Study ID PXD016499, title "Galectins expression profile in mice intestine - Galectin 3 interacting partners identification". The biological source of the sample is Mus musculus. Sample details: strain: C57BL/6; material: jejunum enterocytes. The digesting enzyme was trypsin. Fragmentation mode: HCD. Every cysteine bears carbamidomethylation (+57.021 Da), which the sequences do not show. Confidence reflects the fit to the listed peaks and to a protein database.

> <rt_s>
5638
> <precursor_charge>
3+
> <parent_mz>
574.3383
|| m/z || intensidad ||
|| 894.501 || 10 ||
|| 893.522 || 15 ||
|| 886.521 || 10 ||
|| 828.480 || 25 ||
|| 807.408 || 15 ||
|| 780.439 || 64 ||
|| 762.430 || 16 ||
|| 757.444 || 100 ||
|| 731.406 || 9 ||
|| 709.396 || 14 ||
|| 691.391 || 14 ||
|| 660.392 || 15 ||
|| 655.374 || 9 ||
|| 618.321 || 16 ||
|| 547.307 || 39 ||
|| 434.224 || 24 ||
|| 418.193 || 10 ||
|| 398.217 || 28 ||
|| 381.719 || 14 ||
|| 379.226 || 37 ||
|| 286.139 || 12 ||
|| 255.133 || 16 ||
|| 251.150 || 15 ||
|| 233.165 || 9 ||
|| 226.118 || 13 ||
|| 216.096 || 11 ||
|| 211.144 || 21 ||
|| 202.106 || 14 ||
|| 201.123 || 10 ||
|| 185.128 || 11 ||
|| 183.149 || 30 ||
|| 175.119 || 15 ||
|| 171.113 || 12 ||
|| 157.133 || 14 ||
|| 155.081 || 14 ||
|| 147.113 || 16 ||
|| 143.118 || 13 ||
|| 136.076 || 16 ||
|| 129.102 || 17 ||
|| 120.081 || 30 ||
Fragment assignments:
- 120.081: Imm-F
- 129.102: y1-18
- 147.113: y1
- 157.133: int(AL-28)
- 183.149: int(PI-28)
- 185.128: int(AL)
- 201.123: int(IS)
- 211.144: int(PI)
- 251.150: b2
- 379.226: y7(2+)
- 381.719: b7-18(2+)
- 398.217: b3
- 434.224: y4
- 547.307: y5
- 660.392: y6
- 691.391: b6-18
- 709.396: b6
- 757.444: y7
- 762.430: b7-18
- 780.439: b7
- 828.480: y8
- 893.522: b8
Peptide matches:
1. IHFPITALAPIISAEK, almost certain, 99%
Modifications: none | Formula: C82H133N19O21 | Monoisotopic mass: 1719.9923 Da | Precursor mass error: +0.4 ppm | Intensity explained: 72% | Protein match: Tubulin alpha chain-like 3 (Tubal3, Q3UX10) | Protein positions: 272-287 | Taxon: Mus musculus | Measured neutral mass: 1719.993 Da